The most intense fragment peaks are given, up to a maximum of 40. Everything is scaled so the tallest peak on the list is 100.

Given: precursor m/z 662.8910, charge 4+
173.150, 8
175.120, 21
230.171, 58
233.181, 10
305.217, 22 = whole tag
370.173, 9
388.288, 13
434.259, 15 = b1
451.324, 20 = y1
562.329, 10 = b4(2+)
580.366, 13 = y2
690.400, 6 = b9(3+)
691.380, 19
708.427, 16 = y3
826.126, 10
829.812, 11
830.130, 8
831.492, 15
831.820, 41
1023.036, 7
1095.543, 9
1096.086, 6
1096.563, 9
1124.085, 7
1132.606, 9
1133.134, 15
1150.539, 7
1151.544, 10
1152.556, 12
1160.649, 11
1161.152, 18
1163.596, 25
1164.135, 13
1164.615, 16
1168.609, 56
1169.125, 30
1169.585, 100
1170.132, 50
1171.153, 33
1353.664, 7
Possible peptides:
* [TMTpro]-EQEK[TMTpro]EQQK[TMTpro]QEK[TMTpro] (prob. 90%)
PTMs: a TMTpro tag on the N-terminus, a TMTpro tag on K4, a TMTpro tag on K8 and a TMTpro tag on K11 | Formula: C90[13C]28H198N22[15N]8O36 | Precursor error: +2.3 ppm | Bond coverage: 5 of 10 | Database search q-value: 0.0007 | Protein: TBC1 domain family member 10B (Tbc1d10b, Q8BHL3) | Organism: Mus musculus | Precursor neutral mass: 2647.535 Da | Order not shown by the fragments: Q2-K4, E5-K8

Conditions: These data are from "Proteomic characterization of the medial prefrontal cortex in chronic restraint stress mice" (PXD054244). The biological material was derived from Mus musculus. Sample conditions: material: medial prefrontal cortex. Proteins were subjected to digestion with trypsin. MS/MS acquired on Orbitrap Fusion Lumos.